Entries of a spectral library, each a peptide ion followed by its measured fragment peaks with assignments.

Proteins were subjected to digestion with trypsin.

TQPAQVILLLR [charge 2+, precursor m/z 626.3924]
120.081 (14%)
127.087 (5%)
129.066 (3%)
129.102 (6%)
130.066 (6%)
133.061 (3%)
136.076 (22%)
140.071 (2%)
141.066 (3%)
141.102 (15%) "PA-CO internal"
146.060 (1%)
147.113 (2%)
154.159 (2%)
155.082 (1%)
157.134 (2%)
158.093 (2%) "y1-NH3"
159.092 (5%)
169.060 (2%)
169.097 (14%) "PA internal"
169.134 (2%)
171.113 (3%)
171.149 (2%)
173.129 (2%)
174.055 (2%)
175.087 (3%)
175.119 (21%) "y1"
175.144 (2%)
178.050 (4%)
183.113 (2%)
183.149 (4%)
185.092 (2%)
185.129 (1%)
185.165 (7%) "VI-CO internal"
186.088 (3%)
186.124 (3%)
187.072 (3%)
189.066 (4%)
195.077 (26%)
197.129 (2%)
199.181 (4%) "IL-CO internal"
200.103 (4%) "AQ internal"
200.140 (3%) "QV-CO internal"
201.123 (2%)
202.119 (4%) "a2"
211.144 (2%)
212.103 (9%) "b2-H2O"
213.087 (3%) "b2-NH3"
213.160 (4%) "VI internal"
214.118 (2%)
214.155 (2%)
227.175 (3%) "IL internal"
228.135 (5%) "QV internal"
228.171 (3%)
230.114 (33%) "b2"
232.074 (2%)
233.128 (1%)
233.164 (2%)
235.071 (5%)
237.086 (1%)
242.151 (2%)
246.087 (2%)
251.068 (2%)
261.126 (2%)
267.243 (2%)
268.165 (4%)
269.162 (3%)
271.177 (2%) "y2-NH3"
272.173 (2%)
283.143 (2%)
286.177 (2%)
288.204 (7%) "y2"
292.094 (3%)
297.157 (25%) "QPA internal"
303.146 (2%)
309.156 (1%) "b3-H2O"
325.190 (2%)
368.230 (4%)
396.225 (14%) "PAQV internal"
401.288 (7%) "y3"
413.167 (2%)
418.789 (5%)
422.240 (2%)
447.260 (2%)
481.316 (1%)
496.202 (2%)
509.307 (6%) "PAQVI internal"
511.842 (5%) "y9^2+"
514.370 (12%) "y4"
566.863 (2%)
622.397 (6%) "PAQVIL internal"
670.350 (1%)
726.525 (21%) "y6"
735.469 (3%)
736.481 (2%)
777.389 (2%)
837.561 (3%) "y7-NH3"
854.583 (22%) "y7"
908.592 (2%) "y8-NH3"
925.619 (19%) "y8"
1022.673 (100%) "y9"
Confidence in the match: 0.99